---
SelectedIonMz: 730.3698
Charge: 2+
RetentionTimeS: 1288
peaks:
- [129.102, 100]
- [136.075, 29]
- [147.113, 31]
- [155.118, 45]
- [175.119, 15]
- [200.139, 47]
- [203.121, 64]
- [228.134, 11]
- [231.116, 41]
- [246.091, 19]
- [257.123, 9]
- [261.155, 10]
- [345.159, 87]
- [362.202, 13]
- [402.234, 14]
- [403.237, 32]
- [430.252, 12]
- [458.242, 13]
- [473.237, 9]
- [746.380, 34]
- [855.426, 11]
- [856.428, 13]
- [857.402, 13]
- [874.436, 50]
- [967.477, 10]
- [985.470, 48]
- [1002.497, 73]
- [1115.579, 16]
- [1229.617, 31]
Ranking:
  VMNIQQQQQTNK | 0.99
Molecular formula: C59H102N20O21S
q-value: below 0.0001
Order taken from the database: V1-M2
Fragment matches:
129.10	y_1-H2O
147.11	y_1
200.14	NI-CO internal
203.12	a_2
228.13	NI internal
231.12	b_2
246.09	MN internal
257.12	QQ internal
261.16	y_2
345.16	b_3
362.20	y_3
458.24	b_4
473.24	y_4-NH3
746.38	y_6
856.43	y_7-H2O
857.40	y_7-NH3
874.44	y_7
985.47	y_8-NH3
1002.50	y_8
1115.58	y_9
1229.62	y_10

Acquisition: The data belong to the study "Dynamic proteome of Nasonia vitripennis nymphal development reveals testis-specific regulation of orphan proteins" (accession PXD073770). Sample source (organism): Nasonia vitripennis. Protease: trypsin. Spectrometer: Q Exactive HF.